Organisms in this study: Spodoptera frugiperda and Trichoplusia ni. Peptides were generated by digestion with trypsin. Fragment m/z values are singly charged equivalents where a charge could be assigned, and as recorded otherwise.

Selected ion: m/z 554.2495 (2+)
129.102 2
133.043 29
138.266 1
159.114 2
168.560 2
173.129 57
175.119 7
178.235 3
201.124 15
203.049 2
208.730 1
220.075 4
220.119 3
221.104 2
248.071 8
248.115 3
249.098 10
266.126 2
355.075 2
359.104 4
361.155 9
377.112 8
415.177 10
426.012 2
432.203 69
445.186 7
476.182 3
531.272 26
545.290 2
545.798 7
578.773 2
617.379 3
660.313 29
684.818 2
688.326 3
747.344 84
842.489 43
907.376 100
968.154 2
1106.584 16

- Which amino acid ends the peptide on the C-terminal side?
  The residue is arginine (R).

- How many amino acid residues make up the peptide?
  It has 9 residues.

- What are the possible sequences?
  #1 SLC[+57.0215]SEVPC[+57.0215]R (high, 99%)

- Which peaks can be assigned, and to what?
  907.376: y7, 747.344: y6, 432.203: y3, 173.129: a2, 660.313: y5, 133.043: immonium C(cam), 531.272: y4, 201.124: b2, 415.177: y3-NH3, 361.155: b3, 377.112: int. C[+57.0215]SE, 248.071: int. C[+57.0215]S, 175.119: y1, 445.186: y7-H2O++, 359.104: int. C[+57.0215]SE-H2O, 220.075: int. C[+57.0215]S-CO, 476.182: int. C[+57.0215]SEV

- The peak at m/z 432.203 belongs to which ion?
  mz=432.203; ion=y3; description=the last 3 residues (PCR), charge 1+

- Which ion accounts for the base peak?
  The peak at m/z 907.376 is y7: the last 7 residues (CSEVPCR), charge 1+.